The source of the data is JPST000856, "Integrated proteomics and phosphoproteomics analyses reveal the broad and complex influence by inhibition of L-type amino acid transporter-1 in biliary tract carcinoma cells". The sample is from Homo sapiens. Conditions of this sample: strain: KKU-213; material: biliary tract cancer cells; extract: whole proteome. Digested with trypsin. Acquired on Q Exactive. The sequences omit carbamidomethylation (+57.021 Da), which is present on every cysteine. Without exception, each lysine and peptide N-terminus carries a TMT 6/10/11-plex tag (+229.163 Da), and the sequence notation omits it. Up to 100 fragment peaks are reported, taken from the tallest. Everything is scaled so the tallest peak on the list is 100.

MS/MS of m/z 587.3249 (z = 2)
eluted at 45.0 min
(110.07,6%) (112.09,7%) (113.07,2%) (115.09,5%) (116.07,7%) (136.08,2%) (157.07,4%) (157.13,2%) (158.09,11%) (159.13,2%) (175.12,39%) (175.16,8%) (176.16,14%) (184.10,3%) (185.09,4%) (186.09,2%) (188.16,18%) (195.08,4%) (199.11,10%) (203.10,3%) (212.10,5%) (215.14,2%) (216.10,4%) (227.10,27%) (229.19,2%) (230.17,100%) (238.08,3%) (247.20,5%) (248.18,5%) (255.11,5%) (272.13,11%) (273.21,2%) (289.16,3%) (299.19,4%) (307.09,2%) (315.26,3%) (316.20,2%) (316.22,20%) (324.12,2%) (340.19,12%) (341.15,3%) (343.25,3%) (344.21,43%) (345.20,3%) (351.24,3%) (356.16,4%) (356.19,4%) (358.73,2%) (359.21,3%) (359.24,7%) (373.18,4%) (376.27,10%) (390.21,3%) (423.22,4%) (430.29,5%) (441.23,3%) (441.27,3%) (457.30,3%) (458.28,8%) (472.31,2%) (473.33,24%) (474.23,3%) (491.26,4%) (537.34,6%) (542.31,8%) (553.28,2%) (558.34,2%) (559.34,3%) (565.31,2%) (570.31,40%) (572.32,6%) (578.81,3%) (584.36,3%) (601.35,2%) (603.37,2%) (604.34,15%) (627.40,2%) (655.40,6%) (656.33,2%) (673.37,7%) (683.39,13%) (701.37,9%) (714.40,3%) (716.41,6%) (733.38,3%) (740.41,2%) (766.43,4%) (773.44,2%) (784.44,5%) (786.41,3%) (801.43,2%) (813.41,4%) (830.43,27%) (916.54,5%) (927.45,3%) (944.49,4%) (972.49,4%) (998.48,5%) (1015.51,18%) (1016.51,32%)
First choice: NPEITTNR (prob. 0.99)
Modifications: only the fixed ones; Elemental formula: C46[13C]4H85N14[15N]O17; Monoisotopic mass: 1172.6352 Da; Precursor mass error: +0.0 ppm; Intensity explained: 51%; Cleavages seen: 7 of 7; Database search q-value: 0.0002; Protein: Actin nucleation-promoting factor WASL (WASL, O00401); Taxon: Homo sapiens; Observed mass: 1172.635 Da
Annotated peaks: 112.09 = Imm-R-NH3, 158.09 = y1-NH3, 175.12 = y1, 230.17 = intact tag, 272.13 = y2-NH3, 289.16 = y2, 316.22 = a1, 340.19 = internal PEI, 344.21 = b1, 373.18 = y3-NH3, 390.21 = y3, 441.23 = internal PEIT, 441.27 = b2, 474.23 = y4-NH3, 491.26 = y4, 542.31 = a3, 553.28 = b3-NH3, 570.31 = b3, 578.81 = precursor-NH3++, 604.34 = y5, 655.40 = a4, 656.33 = internal PEITTN, 683.39 = b4, 733.38 = y6, 766.43 = b5-H2O, 784.44 = b5, 813.41 = y7-NH3, 830.43 = y7